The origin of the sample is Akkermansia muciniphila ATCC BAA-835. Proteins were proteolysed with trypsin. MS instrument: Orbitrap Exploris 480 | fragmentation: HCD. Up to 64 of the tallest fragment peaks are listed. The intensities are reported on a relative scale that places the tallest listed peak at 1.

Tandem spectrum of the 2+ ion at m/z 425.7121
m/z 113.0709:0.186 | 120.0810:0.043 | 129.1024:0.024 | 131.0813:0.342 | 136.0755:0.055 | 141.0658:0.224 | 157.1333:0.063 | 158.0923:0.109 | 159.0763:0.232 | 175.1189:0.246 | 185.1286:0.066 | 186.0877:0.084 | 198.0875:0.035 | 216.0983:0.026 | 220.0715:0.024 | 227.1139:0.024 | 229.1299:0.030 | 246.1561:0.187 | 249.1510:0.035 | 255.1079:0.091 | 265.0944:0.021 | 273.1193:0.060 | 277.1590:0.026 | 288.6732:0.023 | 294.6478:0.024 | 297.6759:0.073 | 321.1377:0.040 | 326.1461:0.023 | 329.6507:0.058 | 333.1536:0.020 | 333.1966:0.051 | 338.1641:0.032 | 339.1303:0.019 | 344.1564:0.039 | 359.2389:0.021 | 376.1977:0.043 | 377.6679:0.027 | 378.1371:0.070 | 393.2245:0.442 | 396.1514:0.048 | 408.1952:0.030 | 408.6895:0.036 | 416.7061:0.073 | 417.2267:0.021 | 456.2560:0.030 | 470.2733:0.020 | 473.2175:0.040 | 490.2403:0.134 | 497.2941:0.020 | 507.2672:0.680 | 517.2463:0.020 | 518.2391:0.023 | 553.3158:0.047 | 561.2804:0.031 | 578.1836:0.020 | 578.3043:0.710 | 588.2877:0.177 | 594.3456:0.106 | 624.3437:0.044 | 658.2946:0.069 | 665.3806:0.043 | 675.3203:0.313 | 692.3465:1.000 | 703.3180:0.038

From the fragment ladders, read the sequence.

The precursor has m/z 425.7121 and charge 2+, which gives a neutral mass of 849.410 Da.

The y ladder begins at 19.018 (water plus a proton) and is read from the C-terminus:
y1 175.1189: +156.1011 = R
y2 246.1561: +71.0372 = A
y3 393.2245: +147.0684 = F
y4 507.2672: +114.0427 = N
y5 578.3043: +71.0371 = A
y6 692.3465: +114.0422 = N
Beyond the last y ion, up to the whole peptide (MH+): 158.07 = possibly A + S, or G + T (order not shown)

b series read N-terminus first; origin at a proton (1.007):
b2 159.0763: +158.0690 = possibly A + S, or G + T (order not shown)
b3 273.1193: +114.0430 = N
b4 344.1564: +71.0371 = A

So far the sequence reads [158.0690 Da]NANFAR, with masses in place of the unread parts.

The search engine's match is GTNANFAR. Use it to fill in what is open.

158.0690 Da is GT, whose residues add up to 158.069.
Whole peptide: calculated 849.409 Da, measured 849.410.

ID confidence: high
Annotation: y6 at 692.35, y5 at 578.30, y4 at 507.27, y3 at 393.22, a2 at 131.08, y6-NH3 at 675.32, y1 at 175.12, b2 at 159.08, b2-H2O at 141.07, y2 at 246.16, y4-NH3 at 490.24, y1-NH3 at 158.09, b3-H2O at 255.11, int NA at 186.09, precursor-H2O++ at 416.71, b7-H2O at 658.29, b3 at 273.12, imm(F) at 120.08, y3-NH3 at 376.20, b4 at 344.16, int TN-H2O at 198.09, y6-NH3++ at 338.16, y5-NH3 at 561.28, y2-NH3 at 229.13, int TN at 216.10, b4-H2O at 326.15, int ANF at 333.15